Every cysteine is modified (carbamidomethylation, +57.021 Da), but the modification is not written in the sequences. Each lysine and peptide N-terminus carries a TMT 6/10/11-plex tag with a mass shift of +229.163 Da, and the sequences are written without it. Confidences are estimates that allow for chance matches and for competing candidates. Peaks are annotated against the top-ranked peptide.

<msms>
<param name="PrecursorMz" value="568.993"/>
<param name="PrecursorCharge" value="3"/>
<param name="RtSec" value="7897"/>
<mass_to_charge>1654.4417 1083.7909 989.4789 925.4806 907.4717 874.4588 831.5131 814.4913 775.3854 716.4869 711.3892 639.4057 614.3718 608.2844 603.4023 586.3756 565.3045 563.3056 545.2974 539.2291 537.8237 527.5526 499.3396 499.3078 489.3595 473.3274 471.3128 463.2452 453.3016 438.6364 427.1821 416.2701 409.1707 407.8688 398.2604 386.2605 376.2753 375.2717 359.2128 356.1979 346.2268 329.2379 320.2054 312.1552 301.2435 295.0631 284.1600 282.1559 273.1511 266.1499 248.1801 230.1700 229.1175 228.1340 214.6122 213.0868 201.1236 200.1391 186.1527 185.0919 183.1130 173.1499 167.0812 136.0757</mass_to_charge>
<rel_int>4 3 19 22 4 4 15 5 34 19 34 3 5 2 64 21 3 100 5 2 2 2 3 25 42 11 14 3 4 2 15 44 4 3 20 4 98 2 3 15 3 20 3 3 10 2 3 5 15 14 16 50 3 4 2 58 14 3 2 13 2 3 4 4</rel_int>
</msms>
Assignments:
376.2753,y1
489.3595,y2
603.4023,y3
716.4869,y4
831.5131,y5
329.2379,b1
416.2701,b2
563.3056,b3
775.3854,b5
874.4588,b6
989.4789,b7
586.3756,y3-NH3
814.4913,y5-NH3
398.2604,b2-H2O
499.3078,b3-CH4SO
545.2974,b3-H2O
711.3892,b5-CH4SO
925.4806,b7-CH4SO
301.2435,a1
185.0919,int PD-CO
200.1391,int LN-CO
201.1236,int DL-CO
213.0868,int PD
228.1340,int LN
229.1175,int DL
312.1552,int PDV
427.1821,int PDVD
230.1700,tag ion
Top candidate: VSM(+15.99)PDVDLNLK (prob. 0.99)
Mods: oxidation on M3; Monoisotopic mass: 1703.9534 Da; Bond coverage: 9 of 10; Protein match: Neuroblast differentiation-associated protein AHNAK (AHNAK, Q09666); Location: 1781-1791; Taxon: Homo sapiens

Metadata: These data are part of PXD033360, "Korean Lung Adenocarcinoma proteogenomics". Sampled organism(s): Homo sapiens. Experimental condition: material: lung tissue; clinical group: never-smoker lung adenocarcinoma without EGFR or ALK alteration; extract: tryptic peptides, high-pH reversed-phase fraction, global proteome; fraction: 12. The protein sample was treated with trypsin for digestion. Which instrument and fragmentation? Q Exactive and HCD.